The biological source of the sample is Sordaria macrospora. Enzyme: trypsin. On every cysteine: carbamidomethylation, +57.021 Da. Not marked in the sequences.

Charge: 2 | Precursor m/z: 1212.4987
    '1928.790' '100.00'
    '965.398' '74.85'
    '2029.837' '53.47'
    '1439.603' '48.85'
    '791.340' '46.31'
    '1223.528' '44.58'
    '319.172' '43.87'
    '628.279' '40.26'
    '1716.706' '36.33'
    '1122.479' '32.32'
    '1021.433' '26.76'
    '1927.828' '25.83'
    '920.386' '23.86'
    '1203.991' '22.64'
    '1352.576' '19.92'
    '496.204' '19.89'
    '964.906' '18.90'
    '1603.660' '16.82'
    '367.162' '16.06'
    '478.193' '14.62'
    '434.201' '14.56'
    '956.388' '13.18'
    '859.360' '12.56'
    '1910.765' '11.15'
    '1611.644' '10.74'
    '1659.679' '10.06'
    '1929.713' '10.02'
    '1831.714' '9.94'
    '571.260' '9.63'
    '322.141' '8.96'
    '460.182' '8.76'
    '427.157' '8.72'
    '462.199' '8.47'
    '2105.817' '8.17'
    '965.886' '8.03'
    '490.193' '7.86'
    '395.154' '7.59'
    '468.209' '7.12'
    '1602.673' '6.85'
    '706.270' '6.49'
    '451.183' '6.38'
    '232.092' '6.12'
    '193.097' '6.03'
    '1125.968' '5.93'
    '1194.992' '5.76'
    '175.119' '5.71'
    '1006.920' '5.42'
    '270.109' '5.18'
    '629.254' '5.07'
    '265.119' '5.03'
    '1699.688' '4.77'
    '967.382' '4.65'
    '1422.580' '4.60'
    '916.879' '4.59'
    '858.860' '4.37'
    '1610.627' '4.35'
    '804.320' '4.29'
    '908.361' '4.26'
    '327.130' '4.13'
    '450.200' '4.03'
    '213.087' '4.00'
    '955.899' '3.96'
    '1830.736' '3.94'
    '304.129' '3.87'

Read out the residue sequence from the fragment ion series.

Precursor m/z 1212.4987 at 2+ works out to 2422.983 Da neutral mass.

y-ion series, C-terminus onward, starting at 19.018 (water plus a proton):
y1 175.119: +156.101 = R
y3 319.172: +144.053 = possibly G + S (order not shown)
y4 434.201: +115.029 = D
y5 571.260: +137.059 = H
y6 628.279: +57.019 = G
y7 791.340: +163.061 = Y
y8 920.386: +129.046 = E
y9 1021.433: +101.047 = T
y10 1122.479: +101.046 = T
y11 1223.528: +101.049 = T
y12 1352.576: +129.048 = E
y13 1439.603: +87.027 = S
y14 1602.673: +163.070 = Y
y15 1659.679: +57.006 = G
y16 1716.706: +57.027 = G
y18 1928.790: +212.084 = possibly D + P (order not shown)
y19 2029.837: +101.047 = T
MH+ - last y ion: 394.15 = a gap, left open

Here is the b series, read from the N-terminus and starting from a proton (1.007):
b? 232.092: +231.085 = possibly A + C(+57.02) (order not shown)
b? 395.154: +163.062 = Y
b? 496.204: +101.050 = T
b? 2105.817: +1609.613 = a gap, left open
MH+ - H2O - last b ion: 300.16 = a gap, left open

Together the steps give <gap 231.085>YT<gap 212.084>GGYSETTTEYGHD<gap 144.053>R, with each open stretch written as its mass.

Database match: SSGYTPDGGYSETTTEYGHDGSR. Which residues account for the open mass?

Gap 231.085 -> SSG (231.086)
Gap 212.084 -> PD (212.080)
Gap 144.053 -> GS (144.053)
The peptide's calculated mass is 2422.979 Da.

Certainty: 99%
Interpreted peaks:
* 175.119 = y1
* 319.172 = y3
* 434.201 = y4
* 571.260 = y5
* 628.279 = y6
* 791.340 = y7
* 920.386 = y8
* 1021.433 = y9
* 1122.479 = y10
* 1223.528 = y11
* 1352.576 = y12
* 1439.603 = y13
* 1602.673 = y14
* 1659.679 = y15
* 1716.706 = y16
* 858.860 = y16^2+
* 1928.790 = y18
* 964.906 = y18^2+
* 2029.837 = y19
* 232.092 = b3
* 395.154 = b4
* 496.204 = b5
* 2105.817 = b20
* 1422.580 = y13-NH3
* 1699.688 = y16-NH3
* 1910.765 = y18-H2O
* 955.899 = y18-H2O^2+
* 956.388 = y18-NH3^2+
* 478.193 = b5-H2O
* 804.320 = b9-H2O
* 967.382 = b10-H2O
* 367.162 = a4
* 468.209 = a5
* 1203.991 = p-NH3^2+
* 213.087 = int. PD
* 265.119 = int. YT
* 270.109 = int. PDG
* 304.129 = int. GYT-H2O
* 322.141 = int. GYT
* 327.130 = int. PDGG
* 451.183 = int. TEYG
* 490.193 = int. PDGGY